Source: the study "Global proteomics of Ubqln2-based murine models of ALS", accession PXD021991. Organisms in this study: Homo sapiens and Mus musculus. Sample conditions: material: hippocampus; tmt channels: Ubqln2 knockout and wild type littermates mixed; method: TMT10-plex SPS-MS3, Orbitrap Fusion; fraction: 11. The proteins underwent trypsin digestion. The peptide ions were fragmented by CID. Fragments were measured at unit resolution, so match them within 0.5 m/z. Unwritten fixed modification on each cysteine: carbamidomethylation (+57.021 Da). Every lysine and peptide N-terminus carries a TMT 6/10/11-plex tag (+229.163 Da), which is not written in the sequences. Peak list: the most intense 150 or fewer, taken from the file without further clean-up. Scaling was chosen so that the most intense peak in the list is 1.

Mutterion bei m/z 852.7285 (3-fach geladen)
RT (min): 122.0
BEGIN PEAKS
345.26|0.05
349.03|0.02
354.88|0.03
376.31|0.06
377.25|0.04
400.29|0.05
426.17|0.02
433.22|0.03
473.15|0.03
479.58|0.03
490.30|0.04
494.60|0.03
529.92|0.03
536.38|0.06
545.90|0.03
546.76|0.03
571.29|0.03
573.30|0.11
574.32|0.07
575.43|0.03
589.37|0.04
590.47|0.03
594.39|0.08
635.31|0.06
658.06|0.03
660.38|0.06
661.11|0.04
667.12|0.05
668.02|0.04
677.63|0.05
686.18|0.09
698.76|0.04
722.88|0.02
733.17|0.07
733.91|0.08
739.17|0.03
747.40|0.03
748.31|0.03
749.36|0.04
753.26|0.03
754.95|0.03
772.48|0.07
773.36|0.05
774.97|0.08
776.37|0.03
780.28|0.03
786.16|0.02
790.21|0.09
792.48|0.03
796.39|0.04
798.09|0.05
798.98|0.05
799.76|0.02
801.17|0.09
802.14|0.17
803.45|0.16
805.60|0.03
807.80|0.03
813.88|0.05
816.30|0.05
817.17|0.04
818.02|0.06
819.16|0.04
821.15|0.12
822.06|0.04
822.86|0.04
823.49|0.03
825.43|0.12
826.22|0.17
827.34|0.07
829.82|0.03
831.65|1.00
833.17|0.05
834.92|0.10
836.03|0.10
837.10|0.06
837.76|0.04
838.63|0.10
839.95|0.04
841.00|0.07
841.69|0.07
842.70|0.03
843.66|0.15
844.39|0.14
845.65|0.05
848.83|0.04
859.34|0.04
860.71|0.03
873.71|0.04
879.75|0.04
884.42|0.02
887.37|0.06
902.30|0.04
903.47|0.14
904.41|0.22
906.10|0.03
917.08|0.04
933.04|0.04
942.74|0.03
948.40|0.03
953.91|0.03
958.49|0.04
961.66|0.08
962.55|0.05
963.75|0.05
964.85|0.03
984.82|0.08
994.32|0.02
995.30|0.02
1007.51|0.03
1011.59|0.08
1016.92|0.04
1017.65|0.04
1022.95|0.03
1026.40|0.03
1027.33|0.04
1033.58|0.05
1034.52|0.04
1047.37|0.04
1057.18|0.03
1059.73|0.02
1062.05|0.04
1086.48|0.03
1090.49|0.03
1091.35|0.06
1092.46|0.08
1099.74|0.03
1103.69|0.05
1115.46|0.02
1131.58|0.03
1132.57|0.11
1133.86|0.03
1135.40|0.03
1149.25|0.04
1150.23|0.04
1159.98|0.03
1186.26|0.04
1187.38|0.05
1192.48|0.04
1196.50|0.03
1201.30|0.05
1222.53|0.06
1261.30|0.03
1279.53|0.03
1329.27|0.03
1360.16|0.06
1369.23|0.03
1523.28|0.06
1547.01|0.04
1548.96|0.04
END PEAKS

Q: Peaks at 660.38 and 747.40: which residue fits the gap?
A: That is a gap of 87.02, so it matches serine (S) (residue mass 87.03).

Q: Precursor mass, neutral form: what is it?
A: 2555.164 Da, where the mass equals 3 times (m/z − 1.00728).

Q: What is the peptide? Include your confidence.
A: EMVASSQEMGQDFDHVTM[Oxidation]LR
Probability correct: 99%
Other candidates: -

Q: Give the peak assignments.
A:
b13-H2O²⁺	826.22
y9-NH3	1132.57
y17²⁺	984.82
y6	772.48
b4	660.38
y7	887.37
b9	1222.53
y5	635.31
y4	536.38
b3	589.37
b2	490.30
b5	747.40
b10	1279.53